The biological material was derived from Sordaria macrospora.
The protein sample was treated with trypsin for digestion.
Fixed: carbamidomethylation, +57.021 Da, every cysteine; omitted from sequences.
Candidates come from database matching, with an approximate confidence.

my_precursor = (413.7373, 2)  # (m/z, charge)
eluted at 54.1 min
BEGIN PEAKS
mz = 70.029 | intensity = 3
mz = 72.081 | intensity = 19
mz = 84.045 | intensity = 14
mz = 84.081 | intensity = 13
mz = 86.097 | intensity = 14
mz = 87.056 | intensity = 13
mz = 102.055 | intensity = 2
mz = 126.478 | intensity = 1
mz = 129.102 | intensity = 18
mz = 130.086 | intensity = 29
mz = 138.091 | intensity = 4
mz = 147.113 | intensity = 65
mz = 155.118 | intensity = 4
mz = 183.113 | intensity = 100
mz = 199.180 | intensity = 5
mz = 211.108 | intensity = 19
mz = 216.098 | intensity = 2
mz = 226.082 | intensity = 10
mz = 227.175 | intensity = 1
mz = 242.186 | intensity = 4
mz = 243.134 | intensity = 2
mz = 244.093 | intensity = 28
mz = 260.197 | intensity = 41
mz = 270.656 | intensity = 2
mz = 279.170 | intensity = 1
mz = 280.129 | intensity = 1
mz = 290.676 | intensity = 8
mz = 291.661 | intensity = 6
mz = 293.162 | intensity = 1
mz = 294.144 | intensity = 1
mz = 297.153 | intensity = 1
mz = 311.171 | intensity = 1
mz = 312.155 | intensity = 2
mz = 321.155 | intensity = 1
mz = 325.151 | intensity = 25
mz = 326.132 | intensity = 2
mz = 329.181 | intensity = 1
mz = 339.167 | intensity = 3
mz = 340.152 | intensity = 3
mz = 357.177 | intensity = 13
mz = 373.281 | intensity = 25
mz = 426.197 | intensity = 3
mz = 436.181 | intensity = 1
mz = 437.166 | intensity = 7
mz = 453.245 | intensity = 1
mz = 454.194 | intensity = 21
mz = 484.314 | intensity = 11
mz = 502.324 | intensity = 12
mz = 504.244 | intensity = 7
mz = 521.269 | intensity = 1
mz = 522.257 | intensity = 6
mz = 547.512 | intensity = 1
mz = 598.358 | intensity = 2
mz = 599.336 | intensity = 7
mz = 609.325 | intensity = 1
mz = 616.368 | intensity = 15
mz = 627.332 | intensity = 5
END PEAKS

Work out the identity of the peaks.
ion	m/z
a2	183.113
y1	147.113
y2	260.197
y1-NH3	130.086
int. NE	244.093
b3	325.151
y3	373.281
b4	454.194
immonium V	72.081
b2	211.108
y1-H2O	129.102
y5	616.368
immonium L/I	86.097
a1	84.045
immonium N	87.056
immonium K-NH3	84.081
int. NEL	357.177
y4	502.324
y4-H2O	484.314
int. NE-H2O	226.082
y5-NH3	599.336
b4-NH3	437.166
int. LL-CO	199.180
y2-H2O	242.186
a4	426.197
int. NEL-H2O	339.167
int. EL	243.134
int. NE-CO	216.098
y5-H2O	598.358
immonium E	102.055
b4-H2O	436.181
a3	297.153
int. LL	227.175

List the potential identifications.
(-17.03)-QVNELLK 0.99

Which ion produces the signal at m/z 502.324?
The peak at m/z 502.324 comes from y4, that is, the last 4 residues (ELLK), charge 1+.

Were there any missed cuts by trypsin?
The peptide contains none.

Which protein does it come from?
lysine--tRNA ligase (SMACR_01083, A0A8S8ZWU0), residues 85 to 91.